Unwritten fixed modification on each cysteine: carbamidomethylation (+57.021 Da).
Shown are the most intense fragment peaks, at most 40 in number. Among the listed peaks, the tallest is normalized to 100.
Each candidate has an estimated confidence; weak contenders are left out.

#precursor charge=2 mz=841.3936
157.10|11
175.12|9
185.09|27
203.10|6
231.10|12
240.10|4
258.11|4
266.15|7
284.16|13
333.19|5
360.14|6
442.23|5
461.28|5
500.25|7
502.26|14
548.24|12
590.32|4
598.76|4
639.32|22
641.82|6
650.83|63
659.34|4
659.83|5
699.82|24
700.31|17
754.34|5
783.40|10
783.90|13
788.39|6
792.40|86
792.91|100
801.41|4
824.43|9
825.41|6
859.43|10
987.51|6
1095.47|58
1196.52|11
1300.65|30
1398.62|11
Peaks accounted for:
y1: 175.12
y3: 333.19
y4: 461.28
y5: 590.32
y12: 1398.62
y12²⁺: 699.82
b2: 185.09
b3: 284.16
b14²⁺: 754.34
y6-H3PO4: 659.34
y7-H3PO4: 788.39
y8-H3PO4: 859.43
y9-H3PO4: 987.51
y12-H3PO4: 1300.65
y12-H3PO4²⁺: 650.83
b3-H2O: 266.15
a2: 157.10
parent-H3PO4²⁺: 792.40
int. PSEK: 442.23
parent-H3PO4²⁺ 13C: 792.91
Peptide call: SPVPSEKAES(+79.97)EKSAR (firm, 99%)
Modifications: phosphorylation on S10
Chemical formula: C66H113N20O29P
Precursor mass error: +0.4 ppm
Intensity explained: 65%
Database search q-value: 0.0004
Protein match: Neurofilament protein (NF220, Q25388)

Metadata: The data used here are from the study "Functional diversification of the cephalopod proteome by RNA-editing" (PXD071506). Species listed for the study: Homo sapiens and Doryteuthis pealeii. The peptides come from proteins digested with trypsin. Instrument = Orbitrap Exploris 480; fragmentation = HCD.